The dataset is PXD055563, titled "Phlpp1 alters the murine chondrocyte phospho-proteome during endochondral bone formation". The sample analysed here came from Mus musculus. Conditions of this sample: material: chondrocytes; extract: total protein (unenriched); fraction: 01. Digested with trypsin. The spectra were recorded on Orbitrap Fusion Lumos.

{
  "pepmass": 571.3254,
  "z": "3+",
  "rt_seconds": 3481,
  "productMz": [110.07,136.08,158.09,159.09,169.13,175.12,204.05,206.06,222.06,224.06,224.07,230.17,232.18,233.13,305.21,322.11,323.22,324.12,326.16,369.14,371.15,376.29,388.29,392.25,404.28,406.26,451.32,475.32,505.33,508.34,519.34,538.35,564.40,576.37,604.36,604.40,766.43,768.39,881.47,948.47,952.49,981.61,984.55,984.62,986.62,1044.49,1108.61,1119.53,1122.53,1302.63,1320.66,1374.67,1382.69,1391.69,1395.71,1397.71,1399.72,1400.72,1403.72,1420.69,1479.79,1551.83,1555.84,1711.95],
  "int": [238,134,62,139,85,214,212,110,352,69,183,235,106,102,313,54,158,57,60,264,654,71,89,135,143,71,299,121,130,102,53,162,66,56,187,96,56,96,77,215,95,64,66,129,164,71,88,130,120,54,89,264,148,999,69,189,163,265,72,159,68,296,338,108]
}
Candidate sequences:
1. [TMTpro]-VAEWREEGK[TMTpro] [highly likely]
Modifications: a TMTpro tag on the N-terminus and a TMTpro tag on K9
Molecular formula: C64[13C]14H124N16[15N]4O22
Share of listed intensity explained: 15%
Backbone bonds with an ion: 6 of 8
Organism: Mus musculus
Observed mass: 1710.954 Da
Residues whose order the peaks leave open: W4-R5
Annotated peaks: immonium W 159.09, tag ion 305.21, a1 376.29, b1 404.28, y1 451.32, b2 475.32, y2 508.34, a3 576.37, b3 604.36, y4 766.43, y6 1108.61